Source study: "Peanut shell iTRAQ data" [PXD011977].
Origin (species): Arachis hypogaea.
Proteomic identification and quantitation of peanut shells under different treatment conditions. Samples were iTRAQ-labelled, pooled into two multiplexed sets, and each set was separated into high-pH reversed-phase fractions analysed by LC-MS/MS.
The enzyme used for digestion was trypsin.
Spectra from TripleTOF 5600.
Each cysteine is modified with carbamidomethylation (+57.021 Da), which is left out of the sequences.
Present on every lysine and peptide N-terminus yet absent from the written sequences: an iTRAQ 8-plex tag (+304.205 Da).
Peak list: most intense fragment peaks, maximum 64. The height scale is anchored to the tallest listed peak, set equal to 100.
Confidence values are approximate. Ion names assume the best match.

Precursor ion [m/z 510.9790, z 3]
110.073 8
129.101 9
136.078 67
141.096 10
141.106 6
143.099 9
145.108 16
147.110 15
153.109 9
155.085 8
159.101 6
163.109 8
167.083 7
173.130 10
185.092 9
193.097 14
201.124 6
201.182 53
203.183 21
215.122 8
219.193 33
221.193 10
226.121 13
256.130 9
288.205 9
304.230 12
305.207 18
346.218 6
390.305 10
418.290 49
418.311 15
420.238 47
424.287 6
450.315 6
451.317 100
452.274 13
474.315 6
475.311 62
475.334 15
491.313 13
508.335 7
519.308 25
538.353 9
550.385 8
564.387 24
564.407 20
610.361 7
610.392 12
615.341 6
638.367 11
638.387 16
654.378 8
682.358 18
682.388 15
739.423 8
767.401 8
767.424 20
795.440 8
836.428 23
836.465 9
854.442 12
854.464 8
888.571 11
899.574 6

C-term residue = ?
Lysine, i.e. K.

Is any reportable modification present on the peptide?
No reportable modification.

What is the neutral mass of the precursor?
Subtract 1.00728 from the m/z and multiply the result by 3: 1529.915 Da.

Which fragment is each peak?
imm(Y): 136.078
a1: 390.305
b1: 418.290
y1: 451.317
b2: 475.311
y2: 564.407
a3: 610.392
b3: 638.387
b4: 767.424
b5: 854.464

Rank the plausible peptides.
LGYESLLK
How sure: 99%